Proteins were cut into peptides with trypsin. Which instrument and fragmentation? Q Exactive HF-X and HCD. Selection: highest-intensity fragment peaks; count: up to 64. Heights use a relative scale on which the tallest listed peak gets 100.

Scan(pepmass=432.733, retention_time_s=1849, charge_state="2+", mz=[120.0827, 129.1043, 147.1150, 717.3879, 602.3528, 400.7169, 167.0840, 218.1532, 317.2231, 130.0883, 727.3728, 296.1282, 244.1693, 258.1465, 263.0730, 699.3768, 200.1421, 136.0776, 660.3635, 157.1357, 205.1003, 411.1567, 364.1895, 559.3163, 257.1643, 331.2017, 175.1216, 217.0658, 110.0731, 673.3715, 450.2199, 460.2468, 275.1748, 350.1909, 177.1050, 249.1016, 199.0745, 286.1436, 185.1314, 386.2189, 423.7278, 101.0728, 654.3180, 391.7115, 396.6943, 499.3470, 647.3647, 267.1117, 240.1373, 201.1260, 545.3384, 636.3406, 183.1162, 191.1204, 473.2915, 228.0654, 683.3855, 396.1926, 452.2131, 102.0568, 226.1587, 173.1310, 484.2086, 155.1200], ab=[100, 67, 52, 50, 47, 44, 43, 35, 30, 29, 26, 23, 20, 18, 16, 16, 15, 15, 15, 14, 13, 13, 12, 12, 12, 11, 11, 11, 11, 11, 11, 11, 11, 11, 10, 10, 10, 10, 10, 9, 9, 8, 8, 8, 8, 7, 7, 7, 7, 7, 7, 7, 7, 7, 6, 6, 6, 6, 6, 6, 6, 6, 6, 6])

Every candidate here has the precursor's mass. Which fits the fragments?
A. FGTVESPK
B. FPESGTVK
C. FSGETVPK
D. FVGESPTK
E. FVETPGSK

The answer is A.

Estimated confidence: confident, 99%
Annotated peaks: 102.06 imm. E, 120.08 imm. F, 129.10 y(1)-H2O, 130.09 y(1)-NH3, 147.12 y(1), 177.11 a(2), 205.10 b(2), 226.16 y(2)-H2O, 240.14 internal-GTV-H2O, 244.17 y(2), 258.15 internal-GTV, 331.20 y(3), 350.19 y(7)-H2O 2+, 423.73 precursor-H2O 2+, 460.25 y(4), 559.32 y(5), 660.36 y(6), 699.38 y(7)-H2O, 717.39 y(7)